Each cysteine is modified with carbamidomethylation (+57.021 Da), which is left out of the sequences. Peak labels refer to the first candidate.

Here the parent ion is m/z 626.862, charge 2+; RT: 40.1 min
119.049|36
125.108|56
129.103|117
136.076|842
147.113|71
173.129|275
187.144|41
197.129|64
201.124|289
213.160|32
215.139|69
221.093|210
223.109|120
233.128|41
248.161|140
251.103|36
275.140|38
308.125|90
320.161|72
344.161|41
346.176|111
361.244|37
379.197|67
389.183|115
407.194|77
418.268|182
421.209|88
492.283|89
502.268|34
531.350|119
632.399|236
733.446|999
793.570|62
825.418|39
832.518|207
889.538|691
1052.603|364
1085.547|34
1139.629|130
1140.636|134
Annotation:
- y1-H2O, 129.103
- immonium Y, 136.076
- y1, 147.113
- a2, 173.129
- internal TL-CO, 187.144
- internal TL-H2O, 197.129
- b2, 201.124
- internal TL, 215.139
- internal YG, 221.093
- internal SY-CO, 223.109
- y2, 248.161
- internal SY, 251.103
- internal SYG, 308.125
- internal YGV, 320.161
- b3-H2O, 346.176
- y3, 361.244
- internal SYGV, 407.194
- y4, 418.268
- b4, 421.209
- b5-H2O, 502.268
- y5, 531.350
- y6, 632.399
- y7, 733.446
- y8, 832.518
- y9, 889.538
- y10, 1052.603
- y11, 1139.629
- y11 13C, 1140.636
Leading candidate: LSYGVTTLGLTK
Estimated confidence: 99%
PTMs: none | Bond coverage: 11 of 11 | Measured neutral mass: 1251.709 Da

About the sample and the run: Material from Homo sapiens was analysed. The experiment used HCD for fragmentation.